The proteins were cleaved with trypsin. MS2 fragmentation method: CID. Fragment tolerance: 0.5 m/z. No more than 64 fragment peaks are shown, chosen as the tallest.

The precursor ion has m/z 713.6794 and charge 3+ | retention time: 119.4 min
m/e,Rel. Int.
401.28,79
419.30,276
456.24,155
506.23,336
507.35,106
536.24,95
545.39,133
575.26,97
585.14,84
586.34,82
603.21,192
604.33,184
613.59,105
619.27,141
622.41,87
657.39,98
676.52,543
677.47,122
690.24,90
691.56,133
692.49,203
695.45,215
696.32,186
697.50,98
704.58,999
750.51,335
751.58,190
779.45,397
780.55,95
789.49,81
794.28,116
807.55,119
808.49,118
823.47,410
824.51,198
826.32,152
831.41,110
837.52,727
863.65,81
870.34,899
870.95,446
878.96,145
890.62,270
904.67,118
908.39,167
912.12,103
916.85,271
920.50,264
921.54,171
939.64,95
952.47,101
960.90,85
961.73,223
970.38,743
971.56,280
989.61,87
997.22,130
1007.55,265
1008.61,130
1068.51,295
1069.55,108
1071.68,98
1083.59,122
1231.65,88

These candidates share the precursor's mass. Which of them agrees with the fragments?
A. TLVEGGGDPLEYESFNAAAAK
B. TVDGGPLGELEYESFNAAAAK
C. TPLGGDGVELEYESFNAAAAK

B, sequence TVDGGPLGELEYESFNAAAAK.

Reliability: 99%
Peaks accounted for: 536.24 y(10)++, 545.39 y(6), 622.41 b(7)-H2O, 657.39 y(12)++, 692.49 y(7), 750.51 y(14)++, 779.45 y(8), 780.55 y(8) 13C, 826.32 b(9), 908.39 y(9), 939.64 b(10), 970.38 y(19)++, 997.22 b(20)++, 1068.51 b(11), 1069.55 b(11) 13C, 1071.68 y(10), 1231.65 b(12)